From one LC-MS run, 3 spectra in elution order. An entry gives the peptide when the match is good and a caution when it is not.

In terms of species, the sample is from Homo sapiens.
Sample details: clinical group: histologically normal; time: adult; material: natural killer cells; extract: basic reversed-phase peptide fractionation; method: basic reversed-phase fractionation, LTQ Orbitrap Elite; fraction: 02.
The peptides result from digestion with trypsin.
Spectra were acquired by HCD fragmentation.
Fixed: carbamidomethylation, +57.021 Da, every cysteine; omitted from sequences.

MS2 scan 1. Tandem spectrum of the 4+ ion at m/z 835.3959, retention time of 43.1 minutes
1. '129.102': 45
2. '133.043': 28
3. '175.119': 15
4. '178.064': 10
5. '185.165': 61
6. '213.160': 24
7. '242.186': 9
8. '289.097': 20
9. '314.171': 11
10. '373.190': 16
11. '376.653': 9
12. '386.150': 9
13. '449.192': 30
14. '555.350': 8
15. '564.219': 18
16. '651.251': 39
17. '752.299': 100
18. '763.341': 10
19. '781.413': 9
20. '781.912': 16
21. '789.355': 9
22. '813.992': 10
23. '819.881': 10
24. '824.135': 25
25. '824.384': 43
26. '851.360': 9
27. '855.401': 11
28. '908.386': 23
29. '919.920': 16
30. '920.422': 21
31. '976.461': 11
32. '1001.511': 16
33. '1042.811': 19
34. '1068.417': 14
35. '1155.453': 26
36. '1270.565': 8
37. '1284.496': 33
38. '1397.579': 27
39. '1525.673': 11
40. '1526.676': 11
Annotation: 175.119 = y1+ +R, 449.192 = y3+ +NC, 564.219 = y4+ +D, 651.251 = y5+ +S, 752.299 = y6+ +T, 376.653 = y6++, 851.360 = y7+ +V, 908.386 = y8+ +G, 1068.417 = y9+ +C, 1155.453 = y10+ +S, 1284.496 = y11+ +E, 1397.579 = y12+ +L, 1525.673 = y13+ +K, 763.341 = y13++, 819.881 = y14++ +L, 855.401 = y15++ +A, 919.920 = y16++ +E, 976.461 = y17++ +L, 213.160 = b2+ +VL, 373.190 = b3+ +C, 1001.511 = b9+, 185.165 = a2+, 242.186 = int LK, 289.097 = int CQ, 314.171 = int LEA, 386.150 = int PCQ, 133.043 = imm(C(cam)), 920.422 = y16++ isotope, 1526.676 = y13+ isotope
Top candidate: VLCQGLKDSPCQLEALKLESCGVTSDNCR with an M+1 precursor
Confidence: very likely
Also possible: VLCQGLKDSPCQ(deam)LEALKLESCGVTSDNCR, long shot
Modifications: only the fixed ones | Residues whose order the peaks leave open: V1-L2, Q4-S9, P10-Q12, N27-C28

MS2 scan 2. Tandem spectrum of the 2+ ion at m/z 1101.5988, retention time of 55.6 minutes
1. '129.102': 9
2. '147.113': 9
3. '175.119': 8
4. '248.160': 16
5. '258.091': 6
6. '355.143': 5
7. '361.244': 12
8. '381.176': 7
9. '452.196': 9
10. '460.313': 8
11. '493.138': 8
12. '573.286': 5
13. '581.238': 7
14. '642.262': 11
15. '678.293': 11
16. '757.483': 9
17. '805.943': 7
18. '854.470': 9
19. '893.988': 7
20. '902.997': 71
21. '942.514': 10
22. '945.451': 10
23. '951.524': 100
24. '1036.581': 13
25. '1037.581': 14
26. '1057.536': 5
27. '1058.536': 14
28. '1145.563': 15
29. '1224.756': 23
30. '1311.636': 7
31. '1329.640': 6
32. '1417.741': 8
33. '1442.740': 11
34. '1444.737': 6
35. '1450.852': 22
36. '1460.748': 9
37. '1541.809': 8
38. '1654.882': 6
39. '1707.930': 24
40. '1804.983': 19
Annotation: 147.113 = y1+ +K, 248.160 = y2+ +T, 361.244 = y3+ +L, 460.313 = y4+ +V, 757.483 = y7+ +PSI, 1224.756 = y12+, 1450.852 = y14+ +PE, 805.943 = y15++ +C, 1707.930 = y16+ +P, 854.470 = y16++, 1804.983 = y17+ +P, 902.997 = y17++, 951.524 = y18++ +P, 129.102 = y1-H2O+, 893.988 = y17-H2O++, 942.514 = y18-H2O++, 381.176 = b3-NH3+, 258.091 = int PC, 355.143 = int PPC, 452.196 = int PPPC, 581.238 = int PPCPE, 678.293 = int PPPCPE
Top candidate: (carb)-KEPPPCPEPGILSPSIVLTK
Confidence: very likely
Also possible: K(carb)EPPPCPEPGILSPSIVLTK, long shot
These differ only in where the modification sits.
Modifications: carbamylation on the N-terminus | Residues whose order the peaks leave open: K1-E2, P7-E8, P9-S13, P14-I16

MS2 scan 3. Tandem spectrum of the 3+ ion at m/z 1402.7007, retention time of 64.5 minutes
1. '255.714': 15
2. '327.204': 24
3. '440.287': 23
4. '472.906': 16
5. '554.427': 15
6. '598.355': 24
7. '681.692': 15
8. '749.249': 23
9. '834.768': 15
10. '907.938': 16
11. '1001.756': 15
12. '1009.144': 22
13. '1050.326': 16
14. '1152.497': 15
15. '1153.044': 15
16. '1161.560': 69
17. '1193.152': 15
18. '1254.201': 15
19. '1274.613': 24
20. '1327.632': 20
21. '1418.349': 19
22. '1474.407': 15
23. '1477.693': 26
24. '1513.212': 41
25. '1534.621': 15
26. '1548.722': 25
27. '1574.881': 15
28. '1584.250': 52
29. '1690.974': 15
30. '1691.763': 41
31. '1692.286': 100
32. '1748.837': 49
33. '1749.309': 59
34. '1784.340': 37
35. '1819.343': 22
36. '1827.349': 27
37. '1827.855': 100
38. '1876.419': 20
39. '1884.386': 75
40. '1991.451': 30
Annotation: 1161.560 = y20++, 1274.613 = y22++ +PE, 1691.763 = y30++, 1827.349 = y33++ +SAI, 440.287 = b5+, 1153.044 = y20-NH3++, 1827.855 = y33++ isotope
Top candidate: ILGGVISAISEAAAQYNPEPPPPRTHYSNIEANESEEVR
Confidence: toss-up
Also possible: none